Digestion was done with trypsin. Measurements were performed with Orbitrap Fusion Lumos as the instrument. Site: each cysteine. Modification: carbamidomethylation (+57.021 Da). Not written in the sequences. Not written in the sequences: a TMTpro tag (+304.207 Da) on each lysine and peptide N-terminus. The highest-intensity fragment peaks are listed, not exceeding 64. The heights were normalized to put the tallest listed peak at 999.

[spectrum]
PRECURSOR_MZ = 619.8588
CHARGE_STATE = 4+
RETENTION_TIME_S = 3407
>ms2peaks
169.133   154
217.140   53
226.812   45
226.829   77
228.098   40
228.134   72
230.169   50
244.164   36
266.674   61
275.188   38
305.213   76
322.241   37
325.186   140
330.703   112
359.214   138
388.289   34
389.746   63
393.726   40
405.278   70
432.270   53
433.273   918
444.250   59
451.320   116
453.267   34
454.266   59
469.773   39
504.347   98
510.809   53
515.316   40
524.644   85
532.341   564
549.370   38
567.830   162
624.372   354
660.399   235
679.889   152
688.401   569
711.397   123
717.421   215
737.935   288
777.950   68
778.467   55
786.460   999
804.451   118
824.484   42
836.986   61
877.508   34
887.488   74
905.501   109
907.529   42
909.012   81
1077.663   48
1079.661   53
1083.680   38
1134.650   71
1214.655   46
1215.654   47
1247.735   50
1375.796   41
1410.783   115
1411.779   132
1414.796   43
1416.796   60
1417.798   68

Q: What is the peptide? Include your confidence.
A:
#1 QVQGSTPVQLNLENGKR (confidence 0.99)

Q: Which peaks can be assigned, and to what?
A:
* 389.746 = y(4)++
* 907.529 = y(5)+
* 454.266 = y(5)++
* 510.809 = y(6)++
* 1134.650 = y(7)+
* 567.830 = y(7)++
* 1247.735 = y(8)+
* 624.372 = y(8)++
* 1375.796 = y(9)+
* 688.401 = y(9)++
* 737.935 = y(10)++
* 786.460 = y(11)++
* 524.644 = y(11)+++
* 836.986 = y(12)++
* 909.012 = y(14)++
* 433.273 = b(1)+
* 532.341 = b(2)+
* 660.399 = b(3)+
* 717.421 = b(4)+
* 804.451 = b(5)+
* 905.501 = b(6)+
* 679.889 = y(9)-NH3++
* 777.950 = y(11)-NH3++
* 515.316 = b(2)-NH3+
* 887.488 = b(6)-H2O+
* 405.278 = a(1)+
* 504.347 = a(2)+
* 877.508 = a(6)+
* 228.134 = int. VQ
* 325.186 = int. PVQ
* 305.213 = cleaved tag